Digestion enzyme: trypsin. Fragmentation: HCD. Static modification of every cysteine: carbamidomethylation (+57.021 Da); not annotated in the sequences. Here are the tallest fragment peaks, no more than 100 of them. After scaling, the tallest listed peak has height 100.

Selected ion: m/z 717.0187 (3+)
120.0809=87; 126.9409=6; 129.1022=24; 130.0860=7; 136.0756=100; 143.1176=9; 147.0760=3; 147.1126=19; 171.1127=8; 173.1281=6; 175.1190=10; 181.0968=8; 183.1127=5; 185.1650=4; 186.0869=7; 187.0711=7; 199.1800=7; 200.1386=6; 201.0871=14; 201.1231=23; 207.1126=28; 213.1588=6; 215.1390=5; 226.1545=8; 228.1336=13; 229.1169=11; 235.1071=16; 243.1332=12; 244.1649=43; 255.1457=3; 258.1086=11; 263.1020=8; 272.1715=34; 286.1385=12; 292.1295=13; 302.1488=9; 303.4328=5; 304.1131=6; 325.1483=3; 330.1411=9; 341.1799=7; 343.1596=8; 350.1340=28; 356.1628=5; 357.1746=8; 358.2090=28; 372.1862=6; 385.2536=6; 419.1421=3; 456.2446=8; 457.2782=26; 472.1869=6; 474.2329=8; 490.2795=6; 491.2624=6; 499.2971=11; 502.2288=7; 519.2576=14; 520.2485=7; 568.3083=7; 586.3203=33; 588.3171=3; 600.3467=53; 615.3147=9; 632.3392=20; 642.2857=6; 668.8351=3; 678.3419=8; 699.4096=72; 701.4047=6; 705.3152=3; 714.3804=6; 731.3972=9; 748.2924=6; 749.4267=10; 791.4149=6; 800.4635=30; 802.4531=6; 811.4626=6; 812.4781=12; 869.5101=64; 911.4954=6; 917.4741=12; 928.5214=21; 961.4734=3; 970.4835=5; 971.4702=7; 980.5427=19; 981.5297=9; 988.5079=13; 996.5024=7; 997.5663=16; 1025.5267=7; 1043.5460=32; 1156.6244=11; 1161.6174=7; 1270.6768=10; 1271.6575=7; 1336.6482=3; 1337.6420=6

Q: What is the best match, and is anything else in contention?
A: (+42.01)-ASFDSTDLNLDQTVTNLPR
Match confidence: near certain

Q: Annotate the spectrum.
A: 120.0809 [immonium F]; 175.1190 [y1]; 201.0871 [b2]; 255.1457 [y2-NH3]; 272.1715 [y2]; 304.1131 [DST internal]; 330.1411 [b3-H2O]; 343.1596 [DLN internal]; 350.1340 [SFD internal]; 357.1746 [LDQ internal]; 385.2536 [y3]; 419.1421 [DSTD internal]; 456.2446 [DLNL internal]; 499.2971 [y4]; 600.3467 [y5]; 699.4096 [y6]; 791.4149 [y14-H2O++]; 800.4635 [y7]; 911.4954 [y8-NH3]; 928.5214 [y8]; 1025.5267 [y9-H2O]; 1043.5460 [y9]; 1156.6244 [y10]; 1270.6768 [y11]
Likely co-fragmented peptide: FGSNLIVADAYQGLLEVNPK (3+), giving 147.1126 [y1]; 244.1649 [y2]; 292.1295 [b3]; 358.2090 [y3]; 457.2782 [y4]; 519.2576 [b5]; 586.3203 [y5]; 632.3392 [b6]; 869.5101 [y8]; 917.4741 [b9]; 988.5079 [b10]; 997.5663 [y9]; 1336.6482 [b13]